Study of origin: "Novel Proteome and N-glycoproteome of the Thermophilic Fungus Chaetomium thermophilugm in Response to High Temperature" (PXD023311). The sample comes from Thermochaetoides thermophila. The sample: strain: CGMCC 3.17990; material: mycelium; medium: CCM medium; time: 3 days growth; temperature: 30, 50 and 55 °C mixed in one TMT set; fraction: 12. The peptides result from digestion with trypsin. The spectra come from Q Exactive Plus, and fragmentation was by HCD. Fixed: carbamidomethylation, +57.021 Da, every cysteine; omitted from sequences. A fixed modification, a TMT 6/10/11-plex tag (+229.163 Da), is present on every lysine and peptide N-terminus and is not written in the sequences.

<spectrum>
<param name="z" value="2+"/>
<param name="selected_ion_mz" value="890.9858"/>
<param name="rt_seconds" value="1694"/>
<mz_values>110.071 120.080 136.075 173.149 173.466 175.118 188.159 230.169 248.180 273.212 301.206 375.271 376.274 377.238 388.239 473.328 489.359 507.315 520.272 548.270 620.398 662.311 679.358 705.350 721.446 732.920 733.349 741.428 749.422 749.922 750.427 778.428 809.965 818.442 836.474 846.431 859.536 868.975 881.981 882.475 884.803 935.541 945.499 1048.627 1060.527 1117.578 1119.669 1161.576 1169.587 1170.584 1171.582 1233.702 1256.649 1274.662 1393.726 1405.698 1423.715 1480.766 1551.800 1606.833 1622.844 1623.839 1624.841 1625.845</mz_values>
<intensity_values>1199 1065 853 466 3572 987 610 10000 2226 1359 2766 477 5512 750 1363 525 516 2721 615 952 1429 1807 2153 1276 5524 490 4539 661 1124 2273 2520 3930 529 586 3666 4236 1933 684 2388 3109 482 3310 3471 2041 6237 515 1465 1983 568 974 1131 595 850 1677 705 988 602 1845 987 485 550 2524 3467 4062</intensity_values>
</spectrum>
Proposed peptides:
1. ASCNALVDTLMK, 0.99
Mods: only the fixed ones; Molecular formula: C70[13C]8H135N17[15N]2O23S2; Precursor error: -3.3 ppm; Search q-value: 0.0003; Protein match: Myosin-1 (CTHT_0058670, G0SCX1); Protein positions: 587-598; Species: Chaetomium thermophilum; Observed mass: 1779.957 Da; Order not shown by the fragments: none
Peaks accounted for: 230.169 [intact tag], 1060.527 [b8], 721.446 [y4], 376.274 [y1], 733.349 [b5], 846.431 [b6], 836.474 [y5], 945.499 [b7], 935.541 [y6], 882.475 [prec-NH3²⁺], 301.206 [b1], 507.315 [y2], 881.981 [prec-H2O²⁺], 1048.627 [y7], 1161.576 [b9], 1480.766 [y11], 662.311 [b4], 1274.662 [b10], 1119.669 [y8], 620.398 [y3], 388.239 [b2], 273.212 [a1], 705.350 [a5], 1405.698 [b11], 548.270 [b3], 1256.649 [b10-H2O], 1393.726 [y10], 520.272 [a3], 1233.702 [y9], 818.442 [a6]